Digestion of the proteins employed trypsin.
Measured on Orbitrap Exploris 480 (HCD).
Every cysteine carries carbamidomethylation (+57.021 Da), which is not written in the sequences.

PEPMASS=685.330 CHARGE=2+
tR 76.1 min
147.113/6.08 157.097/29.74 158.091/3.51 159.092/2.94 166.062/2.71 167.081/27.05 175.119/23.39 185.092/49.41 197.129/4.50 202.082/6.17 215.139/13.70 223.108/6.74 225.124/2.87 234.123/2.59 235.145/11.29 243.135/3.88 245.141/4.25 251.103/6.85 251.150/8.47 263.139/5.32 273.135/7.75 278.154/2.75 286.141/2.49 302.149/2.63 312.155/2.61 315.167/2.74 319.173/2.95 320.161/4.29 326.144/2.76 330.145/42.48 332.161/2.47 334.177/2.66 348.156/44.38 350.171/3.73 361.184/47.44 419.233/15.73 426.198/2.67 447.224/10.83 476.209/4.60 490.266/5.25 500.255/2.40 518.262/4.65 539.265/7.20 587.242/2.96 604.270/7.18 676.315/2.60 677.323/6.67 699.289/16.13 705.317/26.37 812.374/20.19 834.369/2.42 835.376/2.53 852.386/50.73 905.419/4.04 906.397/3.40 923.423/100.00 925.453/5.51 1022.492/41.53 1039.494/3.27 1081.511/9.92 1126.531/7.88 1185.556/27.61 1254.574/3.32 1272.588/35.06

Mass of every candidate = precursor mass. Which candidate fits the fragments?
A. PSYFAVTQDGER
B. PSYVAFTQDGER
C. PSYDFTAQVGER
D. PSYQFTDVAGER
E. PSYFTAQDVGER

Answer: B (PSYVAFTQDGER). Count the b and y ions that match: 10 for A, 14 for B, 7 for C, 8 for D and 7 for E.

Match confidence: very likely
Peak labels:
mz,ion
157.097,a2
158.091,y1-NH3
167.081,b2-H2O
175.119,y1
185.092,b2
223.108,int SY-CO
235.145,int YV-CO
251.103,int SY
263.139,int YV
320.161,a3
330.145,b3-H2O
332.161,int SYV-H2O
334.177,int YVA
348.156,b3
350.171,int SYV
361.184,y3
419.233,a4
447.224,b4
476.209,y4
490.266,a5
500.255,b5-H2O
518.262,b5
587.242,y5-NH3
604.270,y5
676.315,parent-H2O²⁺
705.317,y6
834.369,y7-H2O
835.376,y7-H2O M+1
852.386,y7
905.419,y8-H2O
906.397,y8-NH3
923.423,y8
1022.492,y9
1185.556,y10
1254.574,y11-H2O
1272.588,y11